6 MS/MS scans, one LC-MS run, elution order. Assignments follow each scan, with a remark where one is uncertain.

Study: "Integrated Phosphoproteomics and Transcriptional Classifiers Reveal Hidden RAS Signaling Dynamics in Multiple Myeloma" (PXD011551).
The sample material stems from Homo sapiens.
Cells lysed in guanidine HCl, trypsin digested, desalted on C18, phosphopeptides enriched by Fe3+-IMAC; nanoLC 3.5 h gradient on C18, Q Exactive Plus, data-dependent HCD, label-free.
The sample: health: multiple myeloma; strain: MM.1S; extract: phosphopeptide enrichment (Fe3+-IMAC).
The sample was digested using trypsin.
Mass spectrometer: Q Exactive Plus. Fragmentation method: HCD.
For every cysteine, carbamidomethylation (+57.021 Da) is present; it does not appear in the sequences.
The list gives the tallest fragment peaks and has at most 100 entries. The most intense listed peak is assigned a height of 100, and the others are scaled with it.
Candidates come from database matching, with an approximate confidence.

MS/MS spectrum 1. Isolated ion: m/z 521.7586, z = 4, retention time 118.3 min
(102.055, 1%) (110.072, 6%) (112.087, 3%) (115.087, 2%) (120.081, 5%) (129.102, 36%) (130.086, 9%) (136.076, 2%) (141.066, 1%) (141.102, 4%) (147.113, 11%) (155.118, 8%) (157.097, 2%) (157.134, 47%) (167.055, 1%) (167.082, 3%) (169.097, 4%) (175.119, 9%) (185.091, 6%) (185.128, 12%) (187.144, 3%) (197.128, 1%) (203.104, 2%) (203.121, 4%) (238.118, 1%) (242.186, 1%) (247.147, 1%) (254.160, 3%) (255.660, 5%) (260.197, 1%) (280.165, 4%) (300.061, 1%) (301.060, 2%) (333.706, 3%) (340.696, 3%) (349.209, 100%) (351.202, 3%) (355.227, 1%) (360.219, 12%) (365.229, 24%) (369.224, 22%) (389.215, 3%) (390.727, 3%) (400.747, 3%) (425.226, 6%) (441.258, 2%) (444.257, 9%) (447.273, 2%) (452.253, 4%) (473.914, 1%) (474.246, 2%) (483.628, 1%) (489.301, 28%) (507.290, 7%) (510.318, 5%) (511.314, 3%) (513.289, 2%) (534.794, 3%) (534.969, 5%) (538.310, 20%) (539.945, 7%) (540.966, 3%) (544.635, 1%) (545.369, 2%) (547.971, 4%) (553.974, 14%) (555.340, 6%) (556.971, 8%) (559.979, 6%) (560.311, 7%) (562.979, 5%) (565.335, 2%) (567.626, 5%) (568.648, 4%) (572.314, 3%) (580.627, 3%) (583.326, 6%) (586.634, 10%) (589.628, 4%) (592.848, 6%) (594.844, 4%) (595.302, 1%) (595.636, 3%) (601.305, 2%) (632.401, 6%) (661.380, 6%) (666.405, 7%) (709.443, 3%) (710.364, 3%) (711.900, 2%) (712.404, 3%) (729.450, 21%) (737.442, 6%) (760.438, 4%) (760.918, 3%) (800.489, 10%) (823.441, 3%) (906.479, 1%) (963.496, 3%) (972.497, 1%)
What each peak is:
| m/z | ion |
|---|---|
| 175.119 | y1 |
| 444.257 | y4 |
| 349.209 | y6++ |
| 560.311 | y9++ |
| 710.364 | y11++ |
| 473.914 | y11+++ |
| 539.945 | y13+++ |
| 185.128 | b2 |
| 583.326 | y5-NH3 |
| 340.696 | y6-NH3++ |
| 390.727 | y7-H3PO4++ |
| 447.273 | y8-H3PO4++ |
| 511.314 | y9-H3PO4++ |
| 592.848 | y10-H3PO4++ |
| 661.380 | y11-H3PO4++ |
| 711.900 | y12-H3PO4++ |
| 157.134 | a2 |
| 110.072 | Imm-H |
| 112.087 | Imm-R-NH3 |
| 136.076 | Imm-Y |
| 474.246 | y11+++ 13C |
| 712.404 | y12-H3PO4++ 13C |
Assignment: ALTT(ph)PTHYKLT(ph)PRPATR
Chance of being right: 0.80
Competing matches: ALT(ph)TPTHYKLT(ph)PRPATR (confidence 0.20)
Same sequence; the site is what is uncertain.

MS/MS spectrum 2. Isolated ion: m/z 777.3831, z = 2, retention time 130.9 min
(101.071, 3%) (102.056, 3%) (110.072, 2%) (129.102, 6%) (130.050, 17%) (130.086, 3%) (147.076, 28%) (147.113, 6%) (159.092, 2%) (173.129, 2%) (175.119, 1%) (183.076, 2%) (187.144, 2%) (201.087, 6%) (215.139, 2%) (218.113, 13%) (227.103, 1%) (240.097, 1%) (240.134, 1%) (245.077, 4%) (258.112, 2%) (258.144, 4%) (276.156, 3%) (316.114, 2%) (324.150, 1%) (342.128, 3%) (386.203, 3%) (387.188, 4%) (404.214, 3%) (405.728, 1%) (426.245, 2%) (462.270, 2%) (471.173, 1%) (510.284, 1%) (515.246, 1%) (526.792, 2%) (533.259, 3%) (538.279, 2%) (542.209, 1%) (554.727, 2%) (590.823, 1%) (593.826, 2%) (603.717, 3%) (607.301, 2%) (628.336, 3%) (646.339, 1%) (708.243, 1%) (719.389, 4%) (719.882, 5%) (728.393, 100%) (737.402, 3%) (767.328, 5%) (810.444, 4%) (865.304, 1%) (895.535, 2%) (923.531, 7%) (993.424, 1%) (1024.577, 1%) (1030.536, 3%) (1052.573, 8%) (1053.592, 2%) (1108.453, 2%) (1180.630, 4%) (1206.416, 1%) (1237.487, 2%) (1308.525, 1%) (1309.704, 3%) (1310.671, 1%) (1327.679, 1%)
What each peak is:
| m/z | ion |
|---|---|
| 147.113 | y1 |
| 276.156 | y2 |
| 404.214 | y3 |
| 533.259 | y4 |
| 646.339 | y5 |
| 1030.536 | y9 |
| 593.826 | y10++ |
| 129.102 | y1-H2O |
| 130.086 | y1-NH3 |
| 258.144 | y2-H2O |
| 386.203 | y3-H2O |
| 387.188 | y3-NH3 |
| 515.246 | y4-H2O |
| 628.336 | y5-H2O |
| 426.245 | b4-H3PO4 |
| 810.444 | b8-H3PO4 |
| 405.728 | b8-H3PO4++ |
| 923.531 | b9-H3PO4 |
| 462.270 | b9-H3PO4++ |
| 1052.573 | b10-H3PO4 |
| 526.792 | b10-H3PO4++ |
| 1180.630 | b11-H3PO4 |
| 590.823 | b11-H3PO4++ |
| 173.129 | a2 |
| 728.393 | p-H3PO4++ |
| 101.071 | Imm-Q |
| 102.056 | Imm-E |
Assignment: SLS(ph)RPSSLIEQEK
Chance of being right: 0.65
Competing matches: S(ph)LSRPSSLIEQEK (confidence 0.30)
Same sequence; the site is what is uncertain.

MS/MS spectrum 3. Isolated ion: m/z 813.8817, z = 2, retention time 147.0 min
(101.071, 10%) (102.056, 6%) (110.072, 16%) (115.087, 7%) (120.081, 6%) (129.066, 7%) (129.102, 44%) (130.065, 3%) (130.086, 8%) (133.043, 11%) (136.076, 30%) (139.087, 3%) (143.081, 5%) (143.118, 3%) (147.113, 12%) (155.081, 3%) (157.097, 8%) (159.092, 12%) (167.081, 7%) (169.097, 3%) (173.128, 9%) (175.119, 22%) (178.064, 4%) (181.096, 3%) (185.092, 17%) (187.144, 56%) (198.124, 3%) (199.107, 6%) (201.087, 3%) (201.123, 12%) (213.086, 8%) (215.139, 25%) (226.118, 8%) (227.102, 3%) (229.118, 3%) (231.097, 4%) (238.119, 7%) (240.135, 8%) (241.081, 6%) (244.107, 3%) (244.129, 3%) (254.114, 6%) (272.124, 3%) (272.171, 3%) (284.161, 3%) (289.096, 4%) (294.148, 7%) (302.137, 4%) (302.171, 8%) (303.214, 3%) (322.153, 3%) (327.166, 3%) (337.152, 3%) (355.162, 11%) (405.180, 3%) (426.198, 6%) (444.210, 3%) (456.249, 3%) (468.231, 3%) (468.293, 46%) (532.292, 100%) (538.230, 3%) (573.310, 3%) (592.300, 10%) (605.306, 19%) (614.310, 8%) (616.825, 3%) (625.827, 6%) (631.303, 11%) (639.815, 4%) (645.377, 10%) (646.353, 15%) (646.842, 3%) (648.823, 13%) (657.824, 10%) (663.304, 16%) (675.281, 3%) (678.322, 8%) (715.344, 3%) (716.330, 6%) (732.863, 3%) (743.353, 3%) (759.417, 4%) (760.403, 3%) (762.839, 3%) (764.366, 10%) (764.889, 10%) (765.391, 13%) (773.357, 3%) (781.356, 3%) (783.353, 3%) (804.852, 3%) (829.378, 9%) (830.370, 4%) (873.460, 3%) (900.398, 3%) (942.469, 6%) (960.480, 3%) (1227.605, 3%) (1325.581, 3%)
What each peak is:
| m/z | ion |
|---|---|
| 175.119 | y1 |
| 322.153 | y2 |
| 532.292 | y4 |
| 645.377 | y5 |
| 759.417 | y6 |
| 873.460 | y7 |
| 1325.581 | y11 |
| 663.304 | y11++ |
| 215.139 | b2 |
| 302.171 | b3 |
| 468.293 | y4-CH4SO |
| 1227.605 | y11-H3PO4 |
| 614.310 | y11-H3PO4++ |
| 631.303 | y11-CH4SO++ |
| 657.824 | y12-H3PO4++ |
| 284.161 | b3-H2O |
| 187.144 | a2 |
| 764.889 | p-H3PO4++ |
| 765.391 | p-H3PO4++ 13C |
Assignment: TISPS(ph)TSNNIPLM(ox)R
Chance of being right: 0.45
Competing matches: TISPSTS(ph)NNIPLM(ox)R (confidence 0.35); TISPST(ph)SNNIPLM(ox)R (confidence 0.20)
Same sequence; the site is what is uncertain.

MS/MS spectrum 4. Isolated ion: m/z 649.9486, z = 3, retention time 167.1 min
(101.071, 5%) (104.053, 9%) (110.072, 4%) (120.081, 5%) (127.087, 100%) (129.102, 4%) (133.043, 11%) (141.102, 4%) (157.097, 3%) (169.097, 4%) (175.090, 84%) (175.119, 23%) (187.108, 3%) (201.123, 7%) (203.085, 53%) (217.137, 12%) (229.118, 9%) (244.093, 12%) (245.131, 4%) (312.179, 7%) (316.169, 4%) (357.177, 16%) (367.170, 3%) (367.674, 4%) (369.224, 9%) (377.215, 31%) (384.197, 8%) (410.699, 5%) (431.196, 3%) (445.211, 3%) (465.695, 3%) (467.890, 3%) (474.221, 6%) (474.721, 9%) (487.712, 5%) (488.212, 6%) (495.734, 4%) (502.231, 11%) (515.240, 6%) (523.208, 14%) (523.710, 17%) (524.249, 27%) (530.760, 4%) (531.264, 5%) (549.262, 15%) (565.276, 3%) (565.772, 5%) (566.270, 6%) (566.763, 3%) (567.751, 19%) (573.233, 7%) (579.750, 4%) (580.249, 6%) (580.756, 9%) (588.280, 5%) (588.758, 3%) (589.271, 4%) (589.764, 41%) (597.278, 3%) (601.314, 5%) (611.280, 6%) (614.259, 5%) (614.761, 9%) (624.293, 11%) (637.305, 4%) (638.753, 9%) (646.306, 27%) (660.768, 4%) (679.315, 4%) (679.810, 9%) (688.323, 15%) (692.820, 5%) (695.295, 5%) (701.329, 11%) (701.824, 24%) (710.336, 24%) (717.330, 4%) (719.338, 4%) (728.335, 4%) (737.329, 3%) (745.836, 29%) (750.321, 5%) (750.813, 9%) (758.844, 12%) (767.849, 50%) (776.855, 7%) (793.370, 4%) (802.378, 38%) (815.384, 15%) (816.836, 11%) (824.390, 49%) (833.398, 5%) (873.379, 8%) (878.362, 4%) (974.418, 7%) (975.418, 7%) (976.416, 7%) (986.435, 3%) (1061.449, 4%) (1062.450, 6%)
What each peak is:
| m/z | ion |
|---|---|
| 175.119 | y1 |
| 377.215 | y3 |
| 549.262 | y5 |
| 410.699 | y7++ |
| 573.233 | y10++ |
| 638.753 | y11++ |
| 695.295 | y12++ |
| 816.836 | y14++ |
| 873.379 | y15++ |
| 203.085 | b2 |
| 316.169 | b3 |
| 431.196 | b4 |
| 802.378 | y7-H2O |
| 445.211 | y8-H3PO4++ |
| 495.734 | y9-H3PO4++ |
| 524.249 | y10-H3PO4++ |
| 589.764 | y11-H3PO4++ |
| 646.306 | y12-H3PO4++ |
| 710.336 | y13-H3PO4++ |
| 750.321 | y13-H2O++ |
| 750.813 | y13-NH3++ |
| 767.849 | y14-H3PO4++ |
| 824.390 | y15-H3PO4++ |
| 679.810 | b13-H3PO4++ |
| 737.329 | b14-H3PO4++ |
| 878.362 | b16-H2O++ |
| 175.090 | a2 |
| 974.418 | p++ |
| 201.123 | int. LD-CO |
| 217.137 | int. ML-CO |
| 229.118 | int. LD |
| 244.093 | int. DQ |
| 245.131 | int. ML |
| 357.177 | int. LDQ |
| 101.071 | Imm-Q |
| 104.053 | Imm-M |
Assignment: AMLDQLMGTS(ph)RDGDTTR
Chance of being right: 0.95
Competing matches: AMLDQLMGT(ph)SRDGDTTR (confidence 0.05)
Same sequence; the site is what is uncertain.
Residues whose order the peaks leave open: A1-M2, G8-S10, R11-D12, G13-D14

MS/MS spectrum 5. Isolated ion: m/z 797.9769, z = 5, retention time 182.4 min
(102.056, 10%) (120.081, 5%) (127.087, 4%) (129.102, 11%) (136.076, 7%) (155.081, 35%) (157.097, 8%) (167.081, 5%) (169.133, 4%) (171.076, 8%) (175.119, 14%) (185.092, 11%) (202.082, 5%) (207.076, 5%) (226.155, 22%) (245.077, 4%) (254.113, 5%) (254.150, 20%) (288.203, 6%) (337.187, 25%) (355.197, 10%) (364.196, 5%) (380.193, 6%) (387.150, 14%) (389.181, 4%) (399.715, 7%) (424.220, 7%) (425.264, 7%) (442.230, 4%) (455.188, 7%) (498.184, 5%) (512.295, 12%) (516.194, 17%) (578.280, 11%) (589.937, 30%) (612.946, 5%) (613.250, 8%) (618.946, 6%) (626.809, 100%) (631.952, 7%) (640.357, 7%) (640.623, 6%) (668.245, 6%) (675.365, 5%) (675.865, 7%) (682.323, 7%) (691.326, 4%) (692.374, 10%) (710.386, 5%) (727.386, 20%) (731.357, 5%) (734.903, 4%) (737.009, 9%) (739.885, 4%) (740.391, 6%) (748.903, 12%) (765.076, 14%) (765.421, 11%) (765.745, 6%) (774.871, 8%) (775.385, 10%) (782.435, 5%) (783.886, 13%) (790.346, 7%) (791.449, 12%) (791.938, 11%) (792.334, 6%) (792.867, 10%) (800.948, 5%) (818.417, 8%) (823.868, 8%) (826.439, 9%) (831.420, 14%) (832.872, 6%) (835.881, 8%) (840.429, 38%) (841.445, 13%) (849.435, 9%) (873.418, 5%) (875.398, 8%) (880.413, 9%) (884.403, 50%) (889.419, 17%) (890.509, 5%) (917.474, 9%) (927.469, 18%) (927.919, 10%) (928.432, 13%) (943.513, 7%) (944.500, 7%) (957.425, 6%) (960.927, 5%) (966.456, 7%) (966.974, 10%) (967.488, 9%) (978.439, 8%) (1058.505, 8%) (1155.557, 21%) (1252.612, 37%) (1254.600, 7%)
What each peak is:
| m/z | ion |
|---|---|
| 175.119 | y1 |
| 288.203 | y2 |
| 425.264 | y3 |
| 512.295 | y4 |
| 640.357 | y5 |
| 727.386 | y6 |
| 364.196 | y6++ |
| 399.715 | y7++ |
| 927.469 | y8 |
| 1058.505 | y9 |
| 1155.557 | y10 |
| 578.280 | y10++ |
| 1252.612 | y11 |
| 626.809 | y11++ |
| 691.326 | y12++ |
| 835.881 | y15++ |
| 884.403 | y16++ |
| 589.937 | y16+++ |
| 927.919 | y17++ |
| 618.946 | y17+++ |
| 978.439 | y18++ |
| 737.009 | y21+++ |
| 832.872 | b14++ |
| 889.419 | b15++ |
| 966.456 | b17++ |
| 682.323 | y12-H2O++ |
| 875.398 | y16-H2O++ |
| 380.193 | b4-H3PO4 |
| 790.346 | b7-H3PO4 |
| 783.886 | b14-H3PO4++ |
| 823.868 | b14-H2O++ |
| 840.429 | b15-H3PO4++ |
| 880.413 | b15-H2O++ |
| 917.474 | b17-H3PO4++ |
| 127.087 | int. PG-CO |
| 129.102 | int. GV-CO |
| 155.081 | int. PG |
| 157.097 | int. GV |
| 167.081 | int. SP-H2O |
| 185.092 | int. SP |
| 245.077 | int. DE |
| 254.150 | int. PGV |
| 355.197 | int. PGVT |
| 387.150 | int. PSSD |
| 442.230 | int. PGVTS |
| 516.194 | int. PSSDE |
| 613.250 | int. PSSDEP |
| 102.056 | Imm-E |
Assignment: NS(ph)PVTKT(ph)PPRDLPTIPGVTSPSSDEPPMEASQSHLR
Chance of being right: 0.40
Competing matches: NS(ph)PVTKTPPRDLPT(ph)IPGVTSPSSDEPPMEASQSHLR (confidence 0.15); NSPVT(ph)KT(ph)PPRDLPTIPGVTSPSSDEPPMEASQSHLR (confidence 0.10); NSPVTKT(ph)PPRDLPT(ph)IPGVTSPSSDEPPMEASQSHLR (confidence 0.10)
Same sequence; the site is what is uncertain.

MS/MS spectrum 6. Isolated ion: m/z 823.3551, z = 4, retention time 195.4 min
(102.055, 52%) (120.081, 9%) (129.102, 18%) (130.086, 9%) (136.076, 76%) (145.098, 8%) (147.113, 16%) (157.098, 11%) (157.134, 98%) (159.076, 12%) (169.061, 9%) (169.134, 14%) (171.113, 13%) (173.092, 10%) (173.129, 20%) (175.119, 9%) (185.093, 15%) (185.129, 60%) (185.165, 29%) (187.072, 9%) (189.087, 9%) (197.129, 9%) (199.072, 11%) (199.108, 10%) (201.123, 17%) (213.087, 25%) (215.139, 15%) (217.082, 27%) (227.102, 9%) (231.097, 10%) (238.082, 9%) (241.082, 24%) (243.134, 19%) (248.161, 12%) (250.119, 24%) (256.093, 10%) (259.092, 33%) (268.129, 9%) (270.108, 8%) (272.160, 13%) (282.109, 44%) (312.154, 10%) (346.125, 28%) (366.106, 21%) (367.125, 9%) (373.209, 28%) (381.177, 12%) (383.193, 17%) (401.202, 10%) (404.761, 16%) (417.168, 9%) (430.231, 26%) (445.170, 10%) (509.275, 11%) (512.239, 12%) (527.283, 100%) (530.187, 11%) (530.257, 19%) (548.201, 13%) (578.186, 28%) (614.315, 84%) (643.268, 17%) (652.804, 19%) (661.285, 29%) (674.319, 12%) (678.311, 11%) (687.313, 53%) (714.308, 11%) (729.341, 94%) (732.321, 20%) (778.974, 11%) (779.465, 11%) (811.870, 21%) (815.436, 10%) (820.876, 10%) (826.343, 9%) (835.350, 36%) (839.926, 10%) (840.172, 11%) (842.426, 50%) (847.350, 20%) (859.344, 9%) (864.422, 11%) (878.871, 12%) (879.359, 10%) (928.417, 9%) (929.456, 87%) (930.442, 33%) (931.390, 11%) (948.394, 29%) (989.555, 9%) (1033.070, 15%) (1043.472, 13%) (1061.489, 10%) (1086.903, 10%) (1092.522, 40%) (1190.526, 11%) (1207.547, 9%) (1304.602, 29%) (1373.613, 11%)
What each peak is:
| m/z | ion |
|---|---|
| 147.113 | y1 |
| 373.209 | y3 |
| 430.231 | y4 |
| 527.283 | y5 |
| 614.315 | y6 |
| 729.341 | y7 |
| 842.426 | y8 |
| 929.456 | y9 |
| 1092.522 | y10 |
| 1207.547 | y11 |
| 1304.602 | y12 |
| 652.804 | y12++ |
| 835.350 | y15++ |
| 878.871 | y16++ |
| 185.129 | b2 |
| 272.160 | b3 |
| 401.202 | b4 |
| 661.285 | b6 |
| 732.321 | b7 |
| 847.350 | b8 |
| 948.394 | b9 |
| 1061.489 | b10 |
| 1190.526 | b11 |
| 129.102 | y1-H2O |
| 130.086 | y1-NH3 |
| 509.275 | y5-H2O |
| 1373.613 | y13-H3PO4 |
| 687.313 | y13-H3PO4++ |
| 826.343 | y15-H2O++ |
| 383.193 | b4-H2O |
| 512.239 | b5-H2O |
| 714.308 | b7-H2O |
| 1043.472 | b10-H2O |
| 157.134 | a2 |
| 157.098 | int. SP-CO |
| 159.076 | int. SA |
| 171.113 | int. PT-CO |
| 173.129 | int. LS-CO |
| 185.093 | int. SP |
| 187.072 | int. AD |
| 189.087 | int. SE-CO |
| 197.129 | int. TL-H2O |
| 199.072 | int. SE-H2O |
| 199.108 | int. PT |
| 201.123 | int. LS |
| 213.087 | int. PD |
| 215.139 | int. TL |
| 217.082 | int. SE |
| 227.102 | int. PE |
| 231.097 | int. EE-CO |
| 241.082 | int. EE-H2O |
| 243.134 | int. LE |
| 259.092 | int. EE |
| 346.125 | int. SEE |
| 366.106 | int. PTS(ph) |
| 381.177 | int. PGPE |
| 578.186 | int. PTS(ph)PD |
| 102.055 | Imm-E |
| 136.076 | Imm-Y |
Assignment: ALSEEMADTLEEGSASPTS(ph)PDYSLDSPGPEK
Chance of being right: 0.98
Residues whose order the peaks leave open: A1-L2, E5-M6, E12-A15, P17-S19, P29-E30